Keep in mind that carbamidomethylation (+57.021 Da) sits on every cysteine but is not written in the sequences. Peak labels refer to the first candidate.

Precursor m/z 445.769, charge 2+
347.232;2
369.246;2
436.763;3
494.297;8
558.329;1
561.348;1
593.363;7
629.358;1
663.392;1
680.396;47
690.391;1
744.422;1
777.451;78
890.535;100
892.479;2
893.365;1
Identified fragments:
890.535 → precursor
777.451 → y6
680.396 → y5
494.297 → y3
593.363 → y4
436.763 → precursor-H2O²⁺
347.232 → y2
744.422 → b6
Suggested sequence: LPSVFK[+72.0211]K
Conf.: 0.70
Lower-ranked matches: LPSVFKK[+72.0211] - 0.05
Too few site-determining ions to place the modification firmly.
Measured neutral mass: 889.523 Da

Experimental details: Biological source: Mus musculus. Experimental condition: material: kidney. Digestion enzyme: trypsin. MS/MS acquired on timsTOF Pro. Fragment peaks have been charge-reduced to 1+ wherever their charge could be determined.